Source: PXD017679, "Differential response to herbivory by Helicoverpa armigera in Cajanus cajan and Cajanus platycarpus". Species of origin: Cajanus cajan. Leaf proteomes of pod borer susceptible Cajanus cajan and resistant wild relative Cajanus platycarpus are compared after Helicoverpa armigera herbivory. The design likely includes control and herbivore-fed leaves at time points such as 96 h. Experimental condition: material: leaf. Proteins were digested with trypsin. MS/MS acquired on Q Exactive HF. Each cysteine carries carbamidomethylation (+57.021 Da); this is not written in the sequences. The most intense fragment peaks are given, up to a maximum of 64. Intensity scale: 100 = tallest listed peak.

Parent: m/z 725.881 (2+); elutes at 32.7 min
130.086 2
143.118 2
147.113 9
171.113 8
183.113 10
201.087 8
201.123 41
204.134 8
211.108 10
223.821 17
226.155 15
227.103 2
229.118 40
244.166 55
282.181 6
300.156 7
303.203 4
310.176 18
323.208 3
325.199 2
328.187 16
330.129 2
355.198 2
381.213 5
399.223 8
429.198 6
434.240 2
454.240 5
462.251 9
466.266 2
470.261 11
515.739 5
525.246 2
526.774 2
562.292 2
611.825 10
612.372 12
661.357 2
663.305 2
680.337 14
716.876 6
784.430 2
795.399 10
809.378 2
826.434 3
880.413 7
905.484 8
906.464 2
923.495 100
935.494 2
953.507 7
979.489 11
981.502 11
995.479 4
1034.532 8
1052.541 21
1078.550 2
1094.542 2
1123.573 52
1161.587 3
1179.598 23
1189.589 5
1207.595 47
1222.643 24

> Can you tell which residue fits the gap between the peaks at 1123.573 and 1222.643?
Delta = 99.070; match: valine (V) (residue mass 99.068).

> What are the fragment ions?
147.113 (y1) | 244.166 (y2) | 470.261 (y4) | 923.495 (y8) | 462.251 (y8++) | 1052.541 (y9) | 526.774 (y9++) | 1123.573 (y10) | 562.292 (y10++) | 1222.643 (y11) | 611.825 (y11++) | 661.357 (y12++) | 229.118 (b2) | 328.187 (b3) | 399.223 (b4) | 981.502 (b9) | 1078.550 (b10) | 1207.595 (b11) | 130.086 (y1-NH3) | 226.155 (y2-H2O) | 355.198 (y3-H2O) | 905.484 (y8-H2O) | 906.464 (y8-NH3) | 1034.532 (y9-H2O) | 211.108 (b2-H2O) | 310.176 (b3-H2O) | 381.213 (b4-H2O) | 1189.589 (b11-H2O) | 201.123 (a2) | 953.507 (a9) | 1179.598 (a11) | 716.876 (parent-H2O++) | 143.118 (int VA-CO) | 171.113 (int VA) | 201.087 (int AE) | 227.103 (int EP) | 300.156 (int VAE) | 325.199 (int PAR) | 454.240 (int EPAR) | 680.337 (int PAREPE)

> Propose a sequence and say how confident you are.
EVVAEPAREPEPK
Match probability: 99%

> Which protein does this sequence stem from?
Acetyltransferase component of pyruvate dehydrogenase complex (KK1_018225, A0A151T9E3), residues 219 to 231.

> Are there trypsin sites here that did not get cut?
1 left uncut: after R8.

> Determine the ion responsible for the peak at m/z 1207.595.
You are looking at b11 at m/z 1207.595, which corresponds to the first 11 residues (EVVAEPAREPE), charge 1+.

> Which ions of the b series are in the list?
b2, b3, b4, b9, b10 and b11.